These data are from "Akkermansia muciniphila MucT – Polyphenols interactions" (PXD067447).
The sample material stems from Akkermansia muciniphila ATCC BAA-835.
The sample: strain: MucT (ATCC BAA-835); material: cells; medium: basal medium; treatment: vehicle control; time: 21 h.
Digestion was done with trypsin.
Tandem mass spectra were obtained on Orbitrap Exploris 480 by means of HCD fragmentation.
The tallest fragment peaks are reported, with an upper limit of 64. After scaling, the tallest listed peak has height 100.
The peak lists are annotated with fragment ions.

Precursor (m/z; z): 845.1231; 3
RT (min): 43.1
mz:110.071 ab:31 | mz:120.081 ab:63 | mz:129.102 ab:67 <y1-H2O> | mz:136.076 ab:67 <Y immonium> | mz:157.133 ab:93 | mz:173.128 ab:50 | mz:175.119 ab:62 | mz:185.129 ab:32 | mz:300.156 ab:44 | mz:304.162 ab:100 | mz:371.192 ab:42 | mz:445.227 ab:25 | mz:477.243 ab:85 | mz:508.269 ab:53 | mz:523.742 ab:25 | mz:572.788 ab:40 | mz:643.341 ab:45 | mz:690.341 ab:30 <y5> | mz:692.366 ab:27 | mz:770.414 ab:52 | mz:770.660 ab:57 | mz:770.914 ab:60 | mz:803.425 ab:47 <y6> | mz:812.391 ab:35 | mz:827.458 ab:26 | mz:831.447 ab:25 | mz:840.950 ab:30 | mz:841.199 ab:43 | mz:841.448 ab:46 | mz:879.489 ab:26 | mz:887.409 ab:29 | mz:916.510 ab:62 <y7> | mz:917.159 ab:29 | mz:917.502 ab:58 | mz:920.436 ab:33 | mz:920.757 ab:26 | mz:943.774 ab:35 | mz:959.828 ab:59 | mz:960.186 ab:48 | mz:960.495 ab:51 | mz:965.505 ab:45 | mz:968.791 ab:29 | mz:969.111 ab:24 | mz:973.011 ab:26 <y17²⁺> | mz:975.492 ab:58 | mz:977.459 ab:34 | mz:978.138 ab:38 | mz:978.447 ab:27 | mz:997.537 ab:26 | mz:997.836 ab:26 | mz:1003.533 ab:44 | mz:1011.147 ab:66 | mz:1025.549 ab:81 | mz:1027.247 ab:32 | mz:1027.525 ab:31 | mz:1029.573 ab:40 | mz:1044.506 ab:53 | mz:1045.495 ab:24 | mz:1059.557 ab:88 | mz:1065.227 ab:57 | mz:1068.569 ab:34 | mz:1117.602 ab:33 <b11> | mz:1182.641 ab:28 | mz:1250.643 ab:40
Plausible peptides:
1. YGLAAIKN[Deamidated]VGEGAMQILLEEREK 25%
2. YGLAAIKNVGEGAMQILLEEREK with an M+1 precursor 25%
The extra dalton could be deamidation or an isotope peak.
Neutral mass: 2532.347 Da